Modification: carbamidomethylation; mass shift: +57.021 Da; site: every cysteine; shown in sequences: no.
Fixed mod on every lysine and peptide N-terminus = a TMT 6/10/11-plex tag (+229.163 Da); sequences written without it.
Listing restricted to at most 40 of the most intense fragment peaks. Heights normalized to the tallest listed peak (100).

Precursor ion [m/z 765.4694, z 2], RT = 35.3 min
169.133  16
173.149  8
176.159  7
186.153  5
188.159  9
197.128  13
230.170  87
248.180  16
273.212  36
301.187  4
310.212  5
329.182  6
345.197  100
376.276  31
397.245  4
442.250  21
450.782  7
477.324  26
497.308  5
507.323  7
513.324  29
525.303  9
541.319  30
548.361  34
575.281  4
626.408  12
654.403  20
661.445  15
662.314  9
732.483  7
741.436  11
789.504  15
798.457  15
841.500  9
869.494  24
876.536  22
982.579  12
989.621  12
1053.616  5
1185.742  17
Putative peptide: DPVLSGAIATK, 99%
Formula: C63[13C]8H122N14[15N]2O20
Theoretical neutral mass: 1528.9230 Da
Precursor error: +0.8 ppm
Share of listed intensity explained: 84%
Bond coverage: 10 of 10
Ion assignments: 376.276 [y1], 477.324 [y2], 548.361 [y3], 661.445 [y4], 732.483 [y5], 789.504 [y6], 876.536 [y7], 989.621 [y8], 1185.742 [y10], 345.197 [b1], 442.250 [b2], 541.319 [b3], 654.403 [b4], 741.436 [b5], 798.457 [b6], 869.494 [b7], 982.579 [b8], 1053.616 [b9], 513.324 [a3], 626.408 [a4], 841.500 [a7], 169.133 [int(PV-CO)], 197.128 [int(PV)], 310.212 [int(PVL)], 329.182 [int(LSGA)], 397.245 [int(PVLS)], 525.303 [int(PVLSGA)], 230.170 [intact tag]

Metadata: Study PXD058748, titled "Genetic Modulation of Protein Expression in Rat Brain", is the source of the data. Sample origin: Rattus norvegicus. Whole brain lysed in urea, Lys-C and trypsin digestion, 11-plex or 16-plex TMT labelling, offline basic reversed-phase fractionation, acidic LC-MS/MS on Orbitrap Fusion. Sample conditions: material: whole brain. For digestion, trypsin was used. Spectra were recorded on Orbitrap Fusion using HCD fragmentation.